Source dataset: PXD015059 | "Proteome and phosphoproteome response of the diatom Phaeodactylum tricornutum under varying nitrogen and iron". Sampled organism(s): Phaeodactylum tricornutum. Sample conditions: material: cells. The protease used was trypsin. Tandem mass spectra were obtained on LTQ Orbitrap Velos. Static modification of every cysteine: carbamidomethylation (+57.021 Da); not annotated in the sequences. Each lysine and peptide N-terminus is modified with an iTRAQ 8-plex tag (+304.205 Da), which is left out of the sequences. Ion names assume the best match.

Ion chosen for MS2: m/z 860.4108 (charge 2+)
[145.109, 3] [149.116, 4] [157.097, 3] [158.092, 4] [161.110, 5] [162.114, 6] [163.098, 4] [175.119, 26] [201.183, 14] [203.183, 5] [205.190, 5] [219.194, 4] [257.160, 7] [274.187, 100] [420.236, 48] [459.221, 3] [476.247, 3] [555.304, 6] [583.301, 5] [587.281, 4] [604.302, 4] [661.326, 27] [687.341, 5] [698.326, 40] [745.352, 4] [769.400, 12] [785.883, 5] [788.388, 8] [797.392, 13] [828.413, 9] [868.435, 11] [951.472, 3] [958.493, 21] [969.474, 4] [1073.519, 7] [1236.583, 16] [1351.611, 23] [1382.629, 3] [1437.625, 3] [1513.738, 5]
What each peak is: y1-NH3 (158.092); y1 (175.119); y2-NH3 (257.160); y2 (274.187); b1 (420.236); y4-NH3 (459.221); y4 (476.247); a2 (555.304); b2 (583.301); y5-NH3 (587.281); y5 (604.302); y6-CH4SO (687.341); b3 (698.326); a4 (769.400); y7-CH4SO (788.388); b4 (797.392); p-CH4SO^2 (828.413); b5 (868.435); b6-H2O (951.472); y9-CH4SO (958.493); b6 (969.474); y10-CH4SO (1073.519); y11-CH4SO (1236.583); b10-CH4SO (1382.629)
Assignment: DYDVATM(ox)QSDVR
Reliability: very strong
PTMs: oxidation on M7 | Chemical formula: C64[13C]7H114N19[15N]O27S | Error: -1.0 ppm | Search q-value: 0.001 | Source protein: SAP domain-containing protein (PHATRDRAFT_43037, B7FQE7) | Position in protein: 804-815 | Protein's organism: Phaeodactylum tricornutum | Neutral mass: 1718.807 Da | Residues the ladder does not order: S9-D10